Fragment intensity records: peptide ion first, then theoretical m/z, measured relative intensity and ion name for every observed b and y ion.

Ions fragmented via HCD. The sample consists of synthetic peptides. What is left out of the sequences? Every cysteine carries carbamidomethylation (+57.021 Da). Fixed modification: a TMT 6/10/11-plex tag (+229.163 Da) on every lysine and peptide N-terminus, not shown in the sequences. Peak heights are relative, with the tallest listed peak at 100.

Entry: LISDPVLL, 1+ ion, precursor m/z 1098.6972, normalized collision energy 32
mz[245.1860]=3 y2
mz[343.2543]=35 b1
mz[344.2544]=14 y3
mz[441.3072]=3 y4
mz[456.3383]=27 b2
mz[543.3704]=12 b3
mz[658.3973]=100 b4
mz[755.4501]=5 b5
mz[756.4502]=8 y7
mz[854.5185]=10 b6
mz[967.6025]=2 b7

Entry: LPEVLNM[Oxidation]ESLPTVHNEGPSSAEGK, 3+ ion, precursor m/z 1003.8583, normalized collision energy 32
mz[343.2543]=100 b1
mz[376.2757]=33 y1
mz[433.2972]=36 y2
mz[562.3398]=21 y3
mz[569.3496]=15 b3
mz[602.8040]=5 y10^2+
mz[633.3769]=19 y4
mz[668.4180]=29 b4
mz[671.3334]=53 y11^2+
mz[720.4089]=13 y5
mz[720.8677]=11 y12^2+
mz[781.5021]=27 b5
mz[807.4410]=7 y6
mz[819.9179]=64 y14^2+
mz[876.4599]=8 y15^2+
mz[895.5450]=16 b6
mz[903.4871]=13 b14^2+
mz[904.4937]=43 y7
mz[919.9760]=12 y16^2+
mz[960.5085]=17 b15^2+
mz[961.5152]=93 y8
mz[1025.0298]=11 b16^2+
mz[1053.5405]=7 b17^2+
mz[1090.5577]=32 y9
mz[1171.5784]=8 y20^2+
mz[1204.6007]=40 y10
mz[1258.6550]=8 b9
mz[1334.1603]=7 y23^2+
mz[1341.6597]=20 y11
mz[1371.7391]=24 b10
mz[1638.8285]=11 y14

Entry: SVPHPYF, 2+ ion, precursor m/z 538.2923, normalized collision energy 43
mz[166.0863]=2 y1
mz[317.2022]=29 b1
mz[325.6948]=10 b4^2+
mz[329.1496]=16 y2
mz[416.2707]=100 b2
mz[426.2024]=4 y3
mz[513.3234]=9 b3
mz[650.3823]=14 b4